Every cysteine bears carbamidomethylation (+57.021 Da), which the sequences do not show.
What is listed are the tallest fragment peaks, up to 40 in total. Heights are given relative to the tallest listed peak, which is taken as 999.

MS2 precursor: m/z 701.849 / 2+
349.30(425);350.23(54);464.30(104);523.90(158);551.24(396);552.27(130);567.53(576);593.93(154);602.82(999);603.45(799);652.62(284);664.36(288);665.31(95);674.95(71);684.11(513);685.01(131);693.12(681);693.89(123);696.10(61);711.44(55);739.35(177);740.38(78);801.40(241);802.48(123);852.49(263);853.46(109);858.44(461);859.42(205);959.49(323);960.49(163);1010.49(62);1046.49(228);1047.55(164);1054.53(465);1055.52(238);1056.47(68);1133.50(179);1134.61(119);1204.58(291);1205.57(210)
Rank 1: VVASSTGHLSDSSR
Confidence: 0.99
Other candidates: none
Modifications: none | Monoisotopic mass: 1401.6848 Da | Explained intensity: 82% | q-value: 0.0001 | Order not shown by the fragments: S12-R14
Peak annotations: 349.30: y3, 350.23: y3+i, 464.30: y4, 523.90: y10^2, 551.24: y5, 552.27: y5+i, 567.53: y11^2, 593.93: y12-18^2, 602.82: y12^2, 652.62: y13^2, 664.36: y6, 665.31: y6+i, 693.12: prec-18^2, 711.44: a8, 739.35: b8, 740.38: b8+i, 801.40: y7, 802.48: y7+i, 852.49: b9, 853.46: b9+i, 858.44: y8, 859.42: y8+i, 959.49: y9, 960.49: y9+i, 1046.49: y10, 1047.55: y10+i, 1054.53: b11, 1055.52: b11+i, 1133.50: y11, 1134.61: y11+i, 1204.58: y12, 1205.57: y12+i

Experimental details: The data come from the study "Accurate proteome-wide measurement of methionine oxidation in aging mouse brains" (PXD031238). The sample under study is from Mus musculus. Conditions of this sample: strain: C57BL/6; material: brain cortex. Proteolytic enzyme: trypsin. Instrument: Orbitrap Fusion Lumos (fragmentation by CID). Fragment masses are of low resolution, good to about 0.5 m/z.